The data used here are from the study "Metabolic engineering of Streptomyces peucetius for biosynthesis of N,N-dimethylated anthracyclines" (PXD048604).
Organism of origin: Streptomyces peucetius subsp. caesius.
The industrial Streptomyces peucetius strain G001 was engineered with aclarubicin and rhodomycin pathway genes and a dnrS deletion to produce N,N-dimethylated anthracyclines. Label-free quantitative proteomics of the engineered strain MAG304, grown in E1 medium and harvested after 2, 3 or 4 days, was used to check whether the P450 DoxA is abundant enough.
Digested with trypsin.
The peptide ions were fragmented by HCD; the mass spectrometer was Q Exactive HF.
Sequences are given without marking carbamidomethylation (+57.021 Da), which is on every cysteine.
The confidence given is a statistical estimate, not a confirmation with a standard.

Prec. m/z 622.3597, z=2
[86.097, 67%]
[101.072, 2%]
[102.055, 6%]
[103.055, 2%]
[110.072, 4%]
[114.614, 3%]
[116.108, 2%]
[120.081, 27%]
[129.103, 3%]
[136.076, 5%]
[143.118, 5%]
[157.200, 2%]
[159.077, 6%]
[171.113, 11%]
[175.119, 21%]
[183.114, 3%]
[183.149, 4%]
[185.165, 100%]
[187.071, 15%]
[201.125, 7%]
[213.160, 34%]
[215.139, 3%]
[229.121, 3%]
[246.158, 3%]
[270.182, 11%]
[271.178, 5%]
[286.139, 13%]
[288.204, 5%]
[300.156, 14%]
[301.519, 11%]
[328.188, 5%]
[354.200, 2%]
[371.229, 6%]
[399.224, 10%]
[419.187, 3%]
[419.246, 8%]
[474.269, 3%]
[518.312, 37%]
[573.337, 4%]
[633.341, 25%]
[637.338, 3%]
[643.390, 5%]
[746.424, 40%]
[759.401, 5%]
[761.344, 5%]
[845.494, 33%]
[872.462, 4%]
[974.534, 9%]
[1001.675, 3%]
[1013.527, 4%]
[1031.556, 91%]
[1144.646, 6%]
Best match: VLGEVLDVMLR (0.99)
Elemental formula: C55H98N14O16S
Calculated mass: 1242.7006 Da
Precursor mass error: +3.4 ppm
Backbone bonds with an ion: 10 of 10
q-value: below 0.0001
Source protein: Valine--tRNA ligase (valS, A0ABY6I816)
Protein positions: 675-685
Precursor neutral mass: 1242.705 Da
Order not fixed by the main ion series: none
Marked peaks: 86.097 (Imm-L/I), 102.055 (Imm-E), 143.118 (LG-CO internal), 159.077 (GE-CO internal), 171.113 (LG internal), 175.119 (y1), 185.165 (a2), 187.071 (GE internal), 213.160 (b2), 270.182 (b3), 271.178 (y2-NH3), 286.139 (GEV internal), 288.204 (y2), 300.156 (LGE internal), 328.188 (VLD internal), 371.229 (a4), 399.224 (b4), 419.246 (y3), 518.312 (y4), 633.341 (y5), 746.424 (y6), 845.494 (y7), 974.534 (y8), 1031.556 (y9), 1144.646 (y10)